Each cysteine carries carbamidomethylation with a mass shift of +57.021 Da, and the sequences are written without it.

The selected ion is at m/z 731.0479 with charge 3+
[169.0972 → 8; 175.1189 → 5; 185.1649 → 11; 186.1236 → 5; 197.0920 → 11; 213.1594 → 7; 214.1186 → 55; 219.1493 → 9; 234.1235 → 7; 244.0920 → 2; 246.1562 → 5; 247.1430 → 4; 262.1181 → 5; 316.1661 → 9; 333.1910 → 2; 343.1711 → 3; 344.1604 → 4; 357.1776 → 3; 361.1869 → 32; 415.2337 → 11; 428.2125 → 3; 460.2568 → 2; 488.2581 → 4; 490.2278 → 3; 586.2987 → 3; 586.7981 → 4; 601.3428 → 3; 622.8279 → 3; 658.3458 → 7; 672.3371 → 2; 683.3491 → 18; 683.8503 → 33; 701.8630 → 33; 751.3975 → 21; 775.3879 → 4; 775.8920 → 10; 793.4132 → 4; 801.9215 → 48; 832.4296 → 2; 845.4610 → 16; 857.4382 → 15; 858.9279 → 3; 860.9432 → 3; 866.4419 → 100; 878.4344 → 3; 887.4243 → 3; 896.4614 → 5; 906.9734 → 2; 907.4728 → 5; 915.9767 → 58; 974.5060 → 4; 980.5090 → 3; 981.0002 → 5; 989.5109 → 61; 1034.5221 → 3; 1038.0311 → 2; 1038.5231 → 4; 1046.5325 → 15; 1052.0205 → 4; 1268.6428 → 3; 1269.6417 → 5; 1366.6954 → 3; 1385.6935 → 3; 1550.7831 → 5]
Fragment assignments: y_1 = 175.1189 | a_2 = 186.1236 | b_2-NH3 = 197.0920 | b_2 = 214.1186 | int(FV-CO) = 219.1493 | int(NF-CO) = 234.1235 | int(FV) = 247.1430 | int(NF) = 262.1181 | a_3 = 333.1910 | b_3-NH3 = 344.1604 | b_3 = 361.1869 | b_4 = 460.2568 | y_4 = 488.2581 | int(NFVE) = 490.2278 | y_5 = 601.3428 | y_10^2 = 622.8279 | y_11^2 = 658.3458 | b_6-H2O = 672.3371 | y_12^2 = 701.8630 | y_13^2 = 751.3975 | y_14-NH3^2 = 793.4132 | y_14^2 = 801.9215 | y_7 = 845.4610 | y_15-H2O^2 = 857.4382 | y_15^2 = 866.4419 | y_16-H2O^2 = 906.9734 | b_16-H2O^2 = 907.4728 | y_16^2 = 915.9767 | y_8 = 974.5060 | b_17^2 = 980.5090 | y_17-NH3^2 = 981.0002 | y_17^2 = 989.5109 | y_18^2 = 1046.5325 | y_12-NH3 = 1385.6935
Possible identities:
- VNFVETVSANREPFIQQGR [near certain, 99%]
Modified residues: none
Intensity explained: 75%
Cleavages seen: 15 of 18
Source protein: Glutamate binding protein of ABC transporter system (FRAAL5714, Q0RDX0)
Residues whose order the peaks leave open: N10-R11, P13-F14

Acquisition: The sample material stems from Frankia alni ACN14a. Recorded for this sample: strain: ACN14a. Digestion: trypsin. Instrument used: Q Exactive.